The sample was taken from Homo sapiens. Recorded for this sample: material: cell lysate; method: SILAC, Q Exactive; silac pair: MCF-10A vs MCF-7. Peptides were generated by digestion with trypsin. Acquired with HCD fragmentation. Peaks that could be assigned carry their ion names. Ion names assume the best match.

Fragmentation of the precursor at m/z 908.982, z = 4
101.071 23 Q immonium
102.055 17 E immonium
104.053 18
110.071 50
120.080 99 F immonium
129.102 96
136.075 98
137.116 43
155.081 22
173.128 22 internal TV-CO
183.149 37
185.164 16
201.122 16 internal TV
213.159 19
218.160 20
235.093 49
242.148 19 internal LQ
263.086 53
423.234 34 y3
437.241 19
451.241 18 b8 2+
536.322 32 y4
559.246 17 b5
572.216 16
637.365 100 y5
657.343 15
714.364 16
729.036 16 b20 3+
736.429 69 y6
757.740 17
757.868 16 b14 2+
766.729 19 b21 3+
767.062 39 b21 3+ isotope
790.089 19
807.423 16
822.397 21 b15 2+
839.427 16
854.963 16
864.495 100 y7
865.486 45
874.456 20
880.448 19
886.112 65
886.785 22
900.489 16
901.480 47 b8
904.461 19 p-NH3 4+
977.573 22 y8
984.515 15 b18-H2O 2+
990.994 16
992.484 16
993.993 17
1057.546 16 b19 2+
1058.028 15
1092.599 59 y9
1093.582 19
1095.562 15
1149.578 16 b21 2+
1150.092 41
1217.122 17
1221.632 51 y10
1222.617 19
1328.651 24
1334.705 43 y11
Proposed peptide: RDTGEKLTVAENEAETKLQAILEDIQVTLFTR picked at isotope +1
Estimated probability: 60%
Close rivals: RDTGEKLTVAENEAETKLQ(+0.98)AILEDIQVTLFTR (25%); RDTGEKLTVAEN(+0.98)EAETKLQAILEDIQVTLFTR (5%)
Protein's organism: Homo sapiens; Precursor neutral mass: 3631.899 Da (M+1 peak)